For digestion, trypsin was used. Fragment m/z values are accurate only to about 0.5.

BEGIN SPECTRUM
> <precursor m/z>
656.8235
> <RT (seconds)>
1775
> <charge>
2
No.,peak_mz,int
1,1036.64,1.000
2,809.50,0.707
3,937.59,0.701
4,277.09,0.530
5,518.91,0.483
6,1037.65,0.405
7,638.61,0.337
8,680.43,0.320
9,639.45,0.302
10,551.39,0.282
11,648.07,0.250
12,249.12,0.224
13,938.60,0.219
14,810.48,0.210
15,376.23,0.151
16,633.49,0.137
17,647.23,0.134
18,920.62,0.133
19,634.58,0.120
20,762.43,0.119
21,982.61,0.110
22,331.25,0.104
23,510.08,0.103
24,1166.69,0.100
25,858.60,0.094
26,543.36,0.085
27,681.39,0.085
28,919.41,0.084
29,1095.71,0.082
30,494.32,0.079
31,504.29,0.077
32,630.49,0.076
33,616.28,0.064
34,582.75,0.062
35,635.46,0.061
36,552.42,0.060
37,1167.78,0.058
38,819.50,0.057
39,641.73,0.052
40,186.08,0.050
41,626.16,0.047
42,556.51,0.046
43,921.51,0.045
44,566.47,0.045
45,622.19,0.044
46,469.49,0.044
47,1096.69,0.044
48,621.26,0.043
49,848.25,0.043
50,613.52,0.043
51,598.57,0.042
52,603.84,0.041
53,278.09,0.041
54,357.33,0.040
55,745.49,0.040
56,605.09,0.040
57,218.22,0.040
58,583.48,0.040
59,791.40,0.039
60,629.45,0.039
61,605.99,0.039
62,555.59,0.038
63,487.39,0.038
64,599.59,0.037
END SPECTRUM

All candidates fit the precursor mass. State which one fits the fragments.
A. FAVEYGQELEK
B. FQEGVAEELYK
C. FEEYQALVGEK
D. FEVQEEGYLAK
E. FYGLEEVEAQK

D.

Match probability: 99%
Fragment assignments:
  218.22 y_2
  249.12 a_2
  277.09 b_2
  331.25 y_3
  376.23 b_3
  469.49 y_8^2
  487.39 b_4-17
  494.32 y_4
  504.29 b_4
  510.08 y_9-18^2
  518.91 y_9^2
  551.39 y_5
  552.42 y_5+i
  583.48 y_10^2
  616.28 b_5-17
  633.49 b_5
  648.07 precursor-18^2
  680.43 y_6
  681.39 y_6+i
  745.49 b_6-17
  762.43 b_6
  809.50 y_7
  810.48 y_7+i
  819.50 b_7
  920.62 y_8-17
  921.51 y_8-17+i
  937.59 y_8
  938.60 y_8+i
  982.61 b_8
  1036.64 y_9
  1037.65 y_9+i
  1095.71 b_9
  1096.69 b_9+i
  1166.69 b_10
  1167.78 b_10+i